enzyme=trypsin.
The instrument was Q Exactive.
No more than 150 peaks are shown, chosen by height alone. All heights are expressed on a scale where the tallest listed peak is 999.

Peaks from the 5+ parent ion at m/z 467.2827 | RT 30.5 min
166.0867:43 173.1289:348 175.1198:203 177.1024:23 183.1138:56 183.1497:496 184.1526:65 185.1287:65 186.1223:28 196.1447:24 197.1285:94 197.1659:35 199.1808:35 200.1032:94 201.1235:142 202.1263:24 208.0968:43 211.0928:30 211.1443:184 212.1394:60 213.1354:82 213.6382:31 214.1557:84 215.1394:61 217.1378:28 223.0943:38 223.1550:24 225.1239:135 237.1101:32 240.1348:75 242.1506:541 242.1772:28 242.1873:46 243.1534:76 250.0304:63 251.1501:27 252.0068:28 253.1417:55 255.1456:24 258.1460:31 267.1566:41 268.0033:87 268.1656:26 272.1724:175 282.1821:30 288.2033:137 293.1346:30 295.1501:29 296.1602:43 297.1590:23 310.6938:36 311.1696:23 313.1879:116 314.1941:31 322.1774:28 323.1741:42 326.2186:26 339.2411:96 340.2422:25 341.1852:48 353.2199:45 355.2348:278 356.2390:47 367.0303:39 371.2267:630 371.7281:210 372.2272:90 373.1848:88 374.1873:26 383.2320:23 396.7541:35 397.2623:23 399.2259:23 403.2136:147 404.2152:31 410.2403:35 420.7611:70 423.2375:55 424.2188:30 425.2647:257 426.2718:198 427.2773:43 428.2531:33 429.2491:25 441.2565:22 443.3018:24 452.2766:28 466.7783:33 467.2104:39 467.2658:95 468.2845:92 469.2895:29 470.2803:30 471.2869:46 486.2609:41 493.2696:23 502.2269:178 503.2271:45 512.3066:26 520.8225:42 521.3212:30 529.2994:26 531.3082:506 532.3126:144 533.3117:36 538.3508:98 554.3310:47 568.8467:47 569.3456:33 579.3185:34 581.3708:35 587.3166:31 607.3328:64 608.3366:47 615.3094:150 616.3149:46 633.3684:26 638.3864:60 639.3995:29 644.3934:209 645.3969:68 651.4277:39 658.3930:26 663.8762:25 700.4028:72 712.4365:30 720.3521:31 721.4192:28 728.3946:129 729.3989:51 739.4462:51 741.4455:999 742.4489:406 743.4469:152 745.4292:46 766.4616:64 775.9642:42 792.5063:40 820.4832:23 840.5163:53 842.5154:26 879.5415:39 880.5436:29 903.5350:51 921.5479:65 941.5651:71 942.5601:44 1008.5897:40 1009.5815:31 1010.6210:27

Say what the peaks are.
175.1198 y1; 272.1724 y2; 403.2136 y3; 531.3082 y4; 644.3934 y5; 741.4455 y6; 371.2267 y6²⁺; 840.5163 y7; 420.7611 y7²⁺; 941.5651 y8; 471.2869 y8²⁺; 520.8225 y9²⁺; 242.1506 b2; 355.2348 b3; 554.3310 b5; 255.1456 y2-NH3; 512.3066 y9-NH3²⁺; 775.9642 y14-H2O²⁺; 225.1239 b2-NH3; 633.3684 b6-H2O; 214.1557 a2; 173.1289 internal TV-CO; 183.1138 internal TV-H2O; 183.1497 internal PI-CO; 185.1287 internal LA; 197.1285 internal VP; 200.1032 internal AQ; 201.1235 internal TV; 211.1443 internal PI; 240.1348 internal KE-H2O; 242.1873 internal IK; 258.1460 internal KE; 297.1590 internal AQP; 313.1879 internal QLA; 339.2411 internal PIK; 410.2403 internal LAQP; 428.2531 internal KELG; 468.2845 internal PIKE; 470.2803 internal PIKM; 581.3708 internal PIKEL; 638.3864 internal PIKELG; 184.1526 internal PI-CO isotope; 202.1263 internal TV isotope; 243.1534 b2 isotope; 314.1941 internal QLA isotope; 340.2422 internal PIK isotope; 356.2390 b3 isotope; 371.7281 y6²⁺ isotope; 372.2272 y6²⁺ 2nd isotope; 404.2152 y3 isotope; 469.2895 internal PIKE isotope; 521.3212 y9²⁺ isotope; 532.3126 y4 isotope; 533.3117 y4 2nd isotope; 645.3969 y5 isotope; 742.4489 y6 isotope; 743.4469 y6 2nd isotope; 942.5601 y8 isotope

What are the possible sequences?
{"IQLAQPIKELGTVTVPIKMPR": 0.99}

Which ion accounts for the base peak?
The ion observed at m/z 741.4455 is y6. It represents the last 6 residues (PIKMPR), charge 1+.

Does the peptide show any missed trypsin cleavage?
2: after K8 and K18.

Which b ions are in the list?
b2, b3 and b5.